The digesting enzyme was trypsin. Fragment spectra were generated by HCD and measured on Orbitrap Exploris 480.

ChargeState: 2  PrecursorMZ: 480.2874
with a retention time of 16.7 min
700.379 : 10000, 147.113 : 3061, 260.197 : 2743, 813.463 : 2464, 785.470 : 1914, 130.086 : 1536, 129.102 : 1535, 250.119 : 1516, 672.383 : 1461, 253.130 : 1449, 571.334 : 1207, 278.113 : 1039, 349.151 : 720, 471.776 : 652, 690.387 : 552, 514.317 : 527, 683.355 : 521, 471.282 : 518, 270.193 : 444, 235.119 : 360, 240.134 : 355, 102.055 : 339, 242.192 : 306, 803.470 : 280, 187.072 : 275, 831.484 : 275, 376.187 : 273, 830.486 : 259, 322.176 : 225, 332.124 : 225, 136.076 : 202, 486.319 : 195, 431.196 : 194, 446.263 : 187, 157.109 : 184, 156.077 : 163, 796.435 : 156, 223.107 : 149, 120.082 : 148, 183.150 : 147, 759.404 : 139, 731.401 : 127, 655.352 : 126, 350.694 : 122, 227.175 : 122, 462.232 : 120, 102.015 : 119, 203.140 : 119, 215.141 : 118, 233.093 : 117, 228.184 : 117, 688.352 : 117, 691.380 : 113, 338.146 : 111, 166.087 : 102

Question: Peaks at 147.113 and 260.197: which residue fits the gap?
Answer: With a residue mass of 113.084, leucine or isoleucine (L/I) matches the gap of 113.084.

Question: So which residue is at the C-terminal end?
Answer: Lysine, written K.

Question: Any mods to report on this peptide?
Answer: No, none to report.

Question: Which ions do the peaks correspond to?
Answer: 147.113 is y1 | 260.197 is y2 | 446.263 is y4 | 690.387 is y6 | 803.470 is y7 | 270.193 is b2 | 514.317 is b4 | 571.334 is b5 | 700.379 is b6 | 350.694 is b6^2 | 813.463 is b7 | 129.102 is y1-H2O | 130.086 is y1-NH3 | 683.355 is b6-NH3 | 796.435 is b7-NH3 | 486.319 is a4 | 672.383 is a6 | 785.470 is a7 | 471.282 is precursor-H2O^2 | 471.776 is precursor-NH3^2 | 187.072 is internal GE | 431.196 is internal PFGE | 102.055 is imm(E) | 120.082 is imm(F)

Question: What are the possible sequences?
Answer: RLPFGEIK
Certainty: high, 99%
Next best: none

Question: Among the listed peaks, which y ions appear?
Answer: y1, y2, y4, y6 and y7.

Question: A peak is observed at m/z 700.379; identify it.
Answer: You are looking at b6 at m/z 700.379, which corresponds to the first 6 residues (RLPFGE), charge 1+.

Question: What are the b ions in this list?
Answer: b2, b4, b5, b6 and b7.